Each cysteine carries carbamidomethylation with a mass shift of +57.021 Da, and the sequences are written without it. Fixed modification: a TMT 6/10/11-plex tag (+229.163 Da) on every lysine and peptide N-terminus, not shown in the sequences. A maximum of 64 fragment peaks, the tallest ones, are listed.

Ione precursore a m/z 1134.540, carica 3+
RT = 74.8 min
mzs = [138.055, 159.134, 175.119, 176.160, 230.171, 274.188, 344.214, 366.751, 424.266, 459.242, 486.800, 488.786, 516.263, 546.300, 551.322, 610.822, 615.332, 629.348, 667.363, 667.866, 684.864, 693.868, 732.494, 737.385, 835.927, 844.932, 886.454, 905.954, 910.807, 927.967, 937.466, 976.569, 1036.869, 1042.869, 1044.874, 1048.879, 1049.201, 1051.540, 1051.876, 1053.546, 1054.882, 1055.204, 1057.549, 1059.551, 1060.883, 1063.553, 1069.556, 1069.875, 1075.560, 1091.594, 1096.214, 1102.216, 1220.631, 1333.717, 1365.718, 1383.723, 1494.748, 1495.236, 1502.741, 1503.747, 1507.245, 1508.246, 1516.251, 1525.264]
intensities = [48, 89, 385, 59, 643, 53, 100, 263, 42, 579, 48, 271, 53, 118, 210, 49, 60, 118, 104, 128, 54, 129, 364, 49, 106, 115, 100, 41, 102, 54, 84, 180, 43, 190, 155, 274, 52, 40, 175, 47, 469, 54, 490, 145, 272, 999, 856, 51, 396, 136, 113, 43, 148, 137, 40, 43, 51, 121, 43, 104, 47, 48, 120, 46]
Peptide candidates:
* NDGVKESS[Phospho]ESTNTT[Phospho]IEDEDTKVR - low, 40%
* NDGVKES[Phospho]SESTNTT[Phospho]IEDEDTKVR - very low, 25%
* NDGVKESS[Phospho]ESTNT[Phospho]TIEDEDTKVR - very low, 15%
* NDGVKES[Phospho]SESTNT[Phospho]TIEDEDTKVR - very low, 10%
Protein: Calcium/calmodulin-dependent protein kinase type II subunit alpha (Camk2a, P11798)
Organism: Mus musculus
Precursor neutral mass: 3400.598 Da
Assigned peaks (first sequence): 175.119 = y1 | 274.188 = y2 | 732.494 = y4 | 366.751 = y4 2+ | 424.266 = y5 2+ | 976.569 = y6 | 488.786 = y6 2+ | 1091.594 = y7 | 546.300 = y7 2+ | 1220.631 = y8 | 610.822 = y8 2+ | 1333.717 = y9 | 667.363 = y9 2+ | 344.214 = b1 | 459.242 = b2 | 516.263 = b3 | 615.332 = b4 | 486.800 = b5 2+ | 551.322 = b6 2+ | 629.348 = b8-H3PO4 2+ | 693.868 = b9-H3PO4 2+ | 737.385 = b10-H3PO4 2+ | 844.932 = b12-H3PO4 2+ | 230.171 = tag ion | 667.866 = y9 2+ iso1

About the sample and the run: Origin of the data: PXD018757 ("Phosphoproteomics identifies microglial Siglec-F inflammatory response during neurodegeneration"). The sample was prepared from Mus musculus. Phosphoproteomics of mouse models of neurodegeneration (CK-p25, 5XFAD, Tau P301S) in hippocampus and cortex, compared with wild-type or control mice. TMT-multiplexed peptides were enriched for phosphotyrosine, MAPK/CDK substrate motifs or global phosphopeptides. Conditions of this sample: method: TMT labelled, phosphopeptide enrichment, LC-MS/MS. Proteins were proteolysed with trypsin. The experiment used HCD for fragmentation.